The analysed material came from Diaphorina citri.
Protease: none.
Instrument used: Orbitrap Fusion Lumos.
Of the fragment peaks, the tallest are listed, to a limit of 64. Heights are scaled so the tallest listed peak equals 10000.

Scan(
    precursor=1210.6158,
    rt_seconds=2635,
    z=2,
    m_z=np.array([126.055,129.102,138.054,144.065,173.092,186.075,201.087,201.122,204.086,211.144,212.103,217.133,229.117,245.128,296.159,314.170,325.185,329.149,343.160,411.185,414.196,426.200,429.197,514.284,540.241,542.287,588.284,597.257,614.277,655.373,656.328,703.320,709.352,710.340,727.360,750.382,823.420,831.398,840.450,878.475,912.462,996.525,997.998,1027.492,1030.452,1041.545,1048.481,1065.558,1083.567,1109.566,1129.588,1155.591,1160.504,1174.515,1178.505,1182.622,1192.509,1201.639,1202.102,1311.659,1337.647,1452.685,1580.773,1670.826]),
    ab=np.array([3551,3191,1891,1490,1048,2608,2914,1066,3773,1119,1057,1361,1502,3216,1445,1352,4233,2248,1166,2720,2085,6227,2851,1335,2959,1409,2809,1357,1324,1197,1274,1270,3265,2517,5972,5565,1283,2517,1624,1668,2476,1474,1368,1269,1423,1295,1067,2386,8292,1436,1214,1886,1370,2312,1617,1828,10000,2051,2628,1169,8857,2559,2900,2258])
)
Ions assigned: y2 +FY = 329.149; y3 +P = 426.200; y4 +N = 540.241; y6 +PI = 750.382; y7 +K = 878.475; y10 +GSS = 1109.566; y12 +PM = 1337.647; y13 +D = 1452.685; y14 +K = 1580.773; y18^2 = 996.525; b2 +EA = 201.087; b3 +I = 314.170; b4 +D = 429.197; b5 +L = 542.287; b6 +N = 656.328; b7 +A = 727.360; b8 +I = 840.450; b10 +KD = 1083.567; b12 +PM = 1311.659; b16 = 1670.826; b19^2 +PIN = 997.998; b3-H2O = 296.159; b4-H2O = 411.185; b7-H2O = 709.352; b7-NH3 = 710.340; b8-NH3 = 823.420; b10-H2O = 1065.558; a2 = 173.092; a5 = 514.284; prec-NH3^2 = 1202.102; internal ID-CO = 201.122; internal PI = 211.144; internal NP = 212.103; internal PF-CO = 217.133; internal ID = 229.117; internal PF = 245.128; internal PIN = 325.185; internal DLN = 343.160; internal DLNA = 414.196; internal PMGSSK = 588.284
Top hit: EAIDLNAIKDPMGSSKPINPFY (0.99)
Calculated monoisotopic mass: 2419.2093 Da
Precursor error: +3.2 ppm
Intensity explained: 66%
Bonds covered: 15 of 21
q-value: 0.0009
Protein match: Allergen Cr-PI (LOC103514781, A0A1S4EI64)
Position in protein: 465-486
Species: Diaphorina citri
Neutral mass: 2419.217 Da
Order not shown by the fragments: E1-A2, P11-M12, G13-S15, P17-I18, F21-Y22